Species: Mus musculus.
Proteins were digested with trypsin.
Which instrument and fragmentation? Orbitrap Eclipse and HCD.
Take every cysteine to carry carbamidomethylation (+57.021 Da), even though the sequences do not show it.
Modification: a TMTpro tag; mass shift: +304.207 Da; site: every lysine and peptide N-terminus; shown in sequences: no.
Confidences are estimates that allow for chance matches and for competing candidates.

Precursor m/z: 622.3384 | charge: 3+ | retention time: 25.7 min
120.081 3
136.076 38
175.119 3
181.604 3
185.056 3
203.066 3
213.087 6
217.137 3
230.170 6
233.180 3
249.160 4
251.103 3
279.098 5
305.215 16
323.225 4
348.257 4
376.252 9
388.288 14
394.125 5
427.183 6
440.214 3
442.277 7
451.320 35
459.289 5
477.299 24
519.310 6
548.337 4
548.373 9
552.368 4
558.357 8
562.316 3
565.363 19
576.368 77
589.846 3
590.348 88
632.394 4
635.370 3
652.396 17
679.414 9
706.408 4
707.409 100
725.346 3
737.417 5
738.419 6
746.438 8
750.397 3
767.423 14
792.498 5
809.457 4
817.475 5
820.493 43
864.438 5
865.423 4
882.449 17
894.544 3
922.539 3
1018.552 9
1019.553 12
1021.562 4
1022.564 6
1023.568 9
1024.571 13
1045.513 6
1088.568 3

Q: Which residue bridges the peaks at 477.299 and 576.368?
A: That is a gap of 99.069, so it matches valine (V) (residue mass 99.068).

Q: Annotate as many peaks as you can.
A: 451.32 y1, 565.36 y2, 652.40 y3, 767.42 y4, 882.45 y5, 1045.51 y6, 376.25 b1, 477.30 b2, 576.37 b3, 707.41 b4, 820.49 b5, 548.34 y2-NH3, 635.37 y3-NH3, 750.40 y4-NH3, 864.44 y5-H2O, 865.42 y5-NH3, 459.29 b2-H2O, 558.36 b3-H2O, 348.26 a1, 548.37 a3, 679.41 a4, 792.50 a5, 185.06 internal-DS-H2O, 203.07 internal-DS, 251.10 internal-YD-CO, 279.10 internal-YD, 394.13 internal-YDD, 136.08 imm Y, 305.22 cleaved tag

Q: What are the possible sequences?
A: ATVMLYDDSNK (99%)

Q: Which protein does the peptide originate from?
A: Vasodilator-stimulated phosphoprotein (Vasp, P70460), residues 11 to 21.

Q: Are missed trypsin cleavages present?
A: The peptide contains none.

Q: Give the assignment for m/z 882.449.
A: What appears at m/z 882.449 is y5, namely the last 5 residues (DDSNK), charge 1+.

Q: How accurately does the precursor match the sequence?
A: Expected m/z 622.3372; deviation +1.9 ppm.